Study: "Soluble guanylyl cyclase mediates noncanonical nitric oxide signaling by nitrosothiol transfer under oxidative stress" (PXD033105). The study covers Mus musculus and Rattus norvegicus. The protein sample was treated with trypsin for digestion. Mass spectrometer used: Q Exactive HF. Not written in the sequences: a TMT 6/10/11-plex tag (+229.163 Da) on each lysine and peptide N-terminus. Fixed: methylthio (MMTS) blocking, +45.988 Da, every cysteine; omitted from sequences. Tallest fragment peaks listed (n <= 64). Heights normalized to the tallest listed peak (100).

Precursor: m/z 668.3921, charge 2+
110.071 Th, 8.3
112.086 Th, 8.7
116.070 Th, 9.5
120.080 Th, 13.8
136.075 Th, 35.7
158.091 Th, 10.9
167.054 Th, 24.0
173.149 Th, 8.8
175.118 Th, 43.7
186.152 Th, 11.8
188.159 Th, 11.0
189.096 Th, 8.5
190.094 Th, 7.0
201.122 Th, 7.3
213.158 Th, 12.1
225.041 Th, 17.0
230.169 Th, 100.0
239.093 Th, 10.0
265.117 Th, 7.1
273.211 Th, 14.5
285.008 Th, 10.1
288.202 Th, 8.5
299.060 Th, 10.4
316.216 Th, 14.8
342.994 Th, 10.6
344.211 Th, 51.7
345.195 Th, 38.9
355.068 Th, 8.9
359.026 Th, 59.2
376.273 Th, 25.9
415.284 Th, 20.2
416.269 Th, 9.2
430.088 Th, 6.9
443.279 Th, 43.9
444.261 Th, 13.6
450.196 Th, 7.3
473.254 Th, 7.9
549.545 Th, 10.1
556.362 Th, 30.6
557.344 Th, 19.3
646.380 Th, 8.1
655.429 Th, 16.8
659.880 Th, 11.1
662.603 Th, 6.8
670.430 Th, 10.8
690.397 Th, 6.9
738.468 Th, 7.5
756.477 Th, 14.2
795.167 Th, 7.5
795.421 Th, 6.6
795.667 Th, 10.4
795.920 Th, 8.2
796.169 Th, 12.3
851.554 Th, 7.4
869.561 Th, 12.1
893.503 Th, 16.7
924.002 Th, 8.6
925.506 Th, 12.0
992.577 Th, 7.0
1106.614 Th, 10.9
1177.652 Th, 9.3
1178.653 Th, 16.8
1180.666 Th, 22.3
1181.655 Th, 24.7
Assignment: NVLVTLYER [very strong, 99%]
Modifications: only the fixed ones; Bond coverage: 7 of 8; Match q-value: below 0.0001; Measured neutral mass: 1334.770 Da; Order not fixed by the main ion series: Y7-E8
Identified fragments:
112.086,Imm-R-NH3
136.075,Imm-Y
158.091,y1-NH3
175.118,y1
230.169,cleaved tag
316.216,a1
344.211,b1
415.284,a2
443.279,b2
450.196,y3-NH3
556.362,b3
655.429,b4
659.880,precursor-NH3²⁺
738.468,b5-H2O
756.477,b5
851.554,b6-H2O
869.561,b6
893.503,y7
992.577,y8